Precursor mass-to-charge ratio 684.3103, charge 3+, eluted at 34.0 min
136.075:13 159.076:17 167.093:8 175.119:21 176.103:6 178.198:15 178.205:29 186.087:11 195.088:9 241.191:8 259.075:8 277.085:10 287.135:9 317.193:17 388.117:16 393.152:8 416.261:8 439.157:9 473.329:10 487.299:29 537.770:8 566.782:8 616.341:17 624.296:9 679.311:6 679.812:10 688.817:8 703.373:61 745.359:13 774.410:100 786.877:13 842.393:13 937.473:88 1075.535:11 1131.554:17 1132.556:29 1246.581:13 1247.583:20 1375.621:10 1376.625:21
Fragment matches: immonium Y (136.08); b2 (159.08); internal GH-CO (167.09); y1 (175.12); internal GQ (186.09); internal GH (195.09); internal EM(ox)-H2O (259.08); internal EM(ox) (277.09); b3 (287.14); y3 (317.19); y4 (416.26); internal EDGH (439.16); y5 (487.30); y10(2+) (537.77); y6 (616.34); y13-H2O(2+) (679.31); y13-H2O(2+)+i (679.81); y7 (703.37); y8 (774.41); y9 (937.47); y11 (1131.55); y12 (1246.58); y13 (1375.62)
Peptide candidates:
1. TGQEM(ox)IEDGHYASEAVAAR - 0.99
Mods: oxidation on M5; Calculated monoisotopic mass: 2049.9062 Da; Precursor error: +1.4 ppm; Cleavages seen: 14 of 18; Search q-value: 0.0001; Source protein: Spectrin alpha chain, erythrocytic 1 (Spta1, P08032); Species: Mus musculus; Observed mass: 2049.909 Da; Order not shown by the fragments: T1-G2, E4-I6

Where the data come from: The sample originates from Mus musculus. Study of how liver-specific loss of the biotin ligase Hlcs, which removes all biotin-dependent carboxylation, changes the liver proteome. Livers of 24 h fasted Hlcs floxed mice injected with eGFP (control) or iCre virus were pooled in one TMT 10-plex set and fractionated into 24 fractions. The sample: run type: fraction series; material: liver; genotype: Hlcs floxed; time: 24 h fasted; tmt mix: eGFP-injected control and iCre-injected Hlcs liver knockout; fraction: 7. The protease here was trypsin. Fragmentation was carried out by HCD, with Orbitrap Fusion Lumos as the instrument.